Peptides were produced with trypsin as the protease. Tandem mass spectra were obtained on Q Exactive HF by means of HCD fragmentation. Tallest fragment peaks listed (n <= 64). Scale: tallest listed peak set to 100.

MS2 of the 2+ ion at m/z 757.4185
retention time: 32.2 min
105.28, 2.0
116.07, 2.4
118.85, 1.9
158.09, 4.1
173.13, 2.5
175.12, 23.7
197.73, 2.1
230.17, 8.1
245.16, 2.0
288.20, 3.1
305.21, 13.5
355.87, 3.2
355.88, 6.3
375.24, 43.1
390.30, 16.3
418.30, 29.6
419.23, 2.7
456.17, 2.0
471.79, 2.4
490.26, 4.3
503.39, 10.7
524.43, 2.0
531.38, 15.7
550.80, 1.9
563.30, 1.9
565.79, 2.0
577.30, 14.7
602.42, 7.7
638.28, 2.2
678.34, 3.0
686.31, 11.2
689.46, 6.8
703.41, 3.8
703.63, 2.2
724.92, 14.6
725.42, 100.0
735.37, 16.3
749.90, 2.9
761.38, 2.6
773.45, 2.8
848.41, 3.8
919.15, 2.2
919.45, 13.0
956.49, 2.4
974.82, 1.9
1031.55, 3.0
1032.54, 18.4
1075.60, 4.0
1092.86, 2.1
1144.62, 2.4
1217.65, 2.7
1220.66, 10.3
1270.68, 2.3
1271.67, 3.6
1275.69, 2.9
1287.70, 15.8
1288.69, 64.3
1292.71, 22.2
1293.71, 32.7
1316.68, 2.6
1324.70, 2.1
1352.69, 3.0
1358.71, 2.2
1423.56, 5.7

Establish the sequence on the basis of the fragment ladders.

Precursor: m/z 757.4185; charge: 2+; neutral mass: 1512.822 Da.

y-ion series, C-terminus onward, starting at 19.018 (water plus a proton):
y1 175.12: +156.10 = R
y2 288.20: +113.08 = L/I
y3 375.24: +87.04 = S
y4 490.26: +115.02 = D
y5 577.30: +87.04 = S
y6 678.34: +101.04 = T
Final y -> MH+: 835.49 = a gap, not read here

We read the b series from the N-terminus, starting from a proton (1.007):
b1 418.30: +417.29 = L/I with the terminal +304.21
b2 531.38: +113.08 = L/I
b3 602.42: +71.04 = A
b4 689.46: +87.04 = S

Joining the ladders at b 689.46 and y 678.34: 147.04 = M(+15.99)

Spectrum assigned to (tmtpro)-LIASM(ox)TSDSLR (calc. 1512.814 Da). Note that the steps do not separate L from I.

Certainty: very high
Peak assignments:
m/z 175.12: y1
m/z 288.20: y2
m/z 375.24: y3
m/z 490.26: y4
m/z 577.30: y5
m/z 678.34: y6
m/z 418.30: b1
m/z 531.38: b2
m/z 602.42: b3
m/z 689.46: b4
m/z 158.09: y1-NH3
m/z 761.38: y7-CH4SO
m/z 848.41: y8-CH4SO
m/z 919.45: y9-CH4SO
m/z 1032.54: y10-CH4SO
m/z 1075.60: b8-CH4SO
m/z 390.30: a1
m/z 503.39: a2
m/z 725.42: precursor-CH4SO 2+
m/z 305.21: cleaved tag